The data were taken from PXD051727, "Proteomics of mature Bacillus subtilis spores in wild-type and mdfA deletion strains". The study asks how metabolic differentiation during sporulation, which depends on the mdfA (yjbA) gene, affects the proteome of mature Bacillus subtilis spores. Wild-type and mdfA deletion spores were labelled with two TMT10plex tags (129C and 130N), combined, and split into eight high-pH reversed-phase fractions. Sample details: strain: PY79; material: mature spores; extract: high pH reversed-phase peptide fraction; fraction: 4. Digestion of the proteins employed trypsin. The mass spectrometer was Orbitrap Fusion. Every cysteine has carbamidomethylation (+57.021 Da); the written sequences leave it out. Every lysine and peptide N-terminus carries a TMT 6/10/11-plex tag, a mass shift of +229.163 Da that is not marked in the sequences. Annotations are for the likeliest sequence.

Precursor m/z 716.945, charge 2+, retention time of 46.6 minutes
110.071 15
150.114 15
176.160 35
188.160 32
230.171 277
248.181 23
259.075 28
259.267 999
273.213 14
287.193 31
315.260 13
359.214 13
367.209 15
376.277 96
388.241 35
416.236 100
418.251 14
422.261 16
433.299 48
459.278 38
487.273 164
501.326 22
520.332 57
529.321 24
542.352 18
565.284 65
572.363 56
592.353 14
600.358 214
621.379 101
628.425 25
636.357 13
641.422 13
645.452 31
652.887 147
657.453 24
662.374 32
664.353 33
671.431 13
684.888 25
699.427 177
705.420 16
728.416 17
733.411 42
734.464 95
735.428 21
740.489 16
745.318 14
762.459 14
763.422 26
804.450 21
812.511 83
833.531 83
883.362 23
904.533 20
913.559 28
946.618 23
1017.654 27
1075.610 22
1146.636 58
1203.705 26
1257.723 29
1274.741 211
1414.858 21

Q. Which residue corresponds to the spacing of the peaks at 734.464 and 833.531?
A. The observed gap, 99.067, agrees with the residue mass of valine (V), 99.068.

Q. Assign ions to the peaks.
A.
376.277 → y1
433.299 → y2
520.332 → y3
621.379 → y4
734.464 → y5
833.531 → y6
946.618 → y7
1017.654 → y8
287.193 → b1
416.236 → b2
487.273 → b3
600.358 → b4
699.427 → b5
812.511 → b6
913.559 → b7
388.241 → a2
459.278 → a3
572.363 → a4
671.431 → a5
230.171 → whole tag

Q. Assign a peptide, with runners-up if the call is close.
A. GEAIVITSGK, probability 99%